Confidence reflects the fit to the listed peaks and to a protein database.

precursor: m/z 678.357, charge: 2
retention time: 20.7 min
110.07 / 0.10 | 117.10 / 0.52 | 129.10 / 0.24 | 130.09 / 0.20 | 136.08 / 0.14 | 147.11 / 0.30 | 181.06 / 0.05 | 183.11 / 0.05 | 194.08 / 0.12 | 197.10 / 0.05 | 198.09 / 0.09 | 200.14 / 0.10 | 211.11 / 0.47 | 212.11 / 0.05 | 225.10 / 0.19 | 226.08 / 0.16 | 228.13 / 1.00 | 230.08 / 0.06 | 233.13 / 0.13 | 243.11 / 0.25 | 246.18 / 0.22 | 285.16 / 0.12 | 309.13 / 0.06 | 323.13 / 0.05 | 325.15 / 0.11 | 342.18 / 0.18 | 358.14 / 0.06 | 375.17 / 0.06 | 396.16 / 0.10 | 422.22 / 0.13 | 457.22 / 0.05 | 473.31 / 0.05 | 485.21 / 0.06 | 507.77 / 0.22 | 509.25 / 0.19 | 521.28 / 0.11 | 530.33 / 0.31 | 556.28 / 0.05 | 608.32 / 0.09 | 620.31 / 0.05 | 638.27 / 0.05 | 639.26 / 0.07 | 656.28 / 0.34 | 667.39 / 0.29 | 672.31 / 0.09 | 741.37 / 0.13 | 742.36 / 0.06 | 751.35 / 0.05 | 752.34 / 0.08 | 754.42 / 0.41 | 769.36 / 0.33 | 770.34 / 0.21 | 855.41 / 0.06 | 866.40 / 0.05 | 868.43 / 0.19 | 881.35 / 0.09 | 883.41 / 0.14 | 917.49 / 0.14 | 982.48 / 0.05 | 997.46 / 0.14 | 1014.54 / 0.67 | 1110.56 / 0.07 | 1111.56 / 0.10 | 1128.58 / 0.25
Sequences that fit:
1) VQNPYSHGNIVK [high]
Formula: C60H94N18O18
Theoretical neutral mass: 1354.6993 Da
Explained intensity: 69%
Order not shown by the fragments: V1-Q2
Fragment matches:
110.07 / 0.10 = Imm-H | 117.10 / 0.52 = none | 129.10 / 0.24 = y1-H2O+ | 130.09 / 0.20 = y1-NH3+ | 136.08 / 0.14 = Imm-Y | 147.11 / 0.30 = y1+ | 181.06 / 0.05 = none | 183.11 / 0.05 = none | 194.08 / 0.12 = none | 197.10 / 0.05 = internal SH-CO | 198.09 / 0.09 = none | 200.14 / 0.10 = a2+ | 211.11 / 0.47 = b2-NH3+ | 212.11 / 0.05 = none | 225.10 / 0.19 = internal SH | 226.08 / 0.16 = none | 228.13 / 1.00 = b2+ | 230.08 / 0.06 = none | 233.13 / 0.13 = none | 243.11 / 0.25 = internal QN | 246.18 / 0.22 = y2+ | 285.16 / 0.12 = internal GNI | 309.13 / 0.06 = internal HGN | 323.13 / 0.05 = none | 325.15 / 0.11 = b3-NH3+ | 342.18 / 0.18 = b3+ | 358.14 / 0.06 = none | 375.17 / 0.06 = internal NPY | 396.16 / 0.10 = internal SHGN | 422.22 / 0.13 = internal HGNI | 457.22 / 0.05 = none | 473.31 / 0.05 = y4+ | 485.21 / 0.06 = internal PYSH | 507.77 / 0.22 = y9++ | 509.25 / 0.19 = none | 521.28 / 0.11 = none | 530.33 / 0.31 = y5+ | 556.28 / 0.05 = y10-NH3++ | 608.32 / 0.09 = none | 620.31 / 0.05 = y11-NH3++ | 638.27 / 0.05 = none | 639.26 / 0.07 = none | 656.28 / 0.34 = internal PYSHGN | 667.39 / 0.29 = y6+ | 672.31 / 0.09 = none | 741.37 / 0.13 = none | 742.36 / 0.06 = none | 751.35 / 0.05 = none | 752.34 / 0.08 = none | 754.42 / 0.41 = y7+ | 769.36 / 0.33 = none | 770.34 / 0.21 = none | 855.41 / 0.06 = a8+ | 866.40 / 0.05 = none | 868.43 / 0.19 = none | 881.35 / 0.09 = none | 883.41 / 0.14 = b8+ | 917.49 / 0.14 = y8+ | 982.48 / 0.05 = none | 997.46 / 0.14 = b9+ | 1014.54 / 0.67 = y9+ | 1110.56 / 0.07 = none | 1111.56 / 0.10 = y10-NH3+ | 1128.58 / 0.25 = y10+

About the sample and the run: The sample: run type: standard. Fragmentation mode: HCD. Source: synthetic peptides.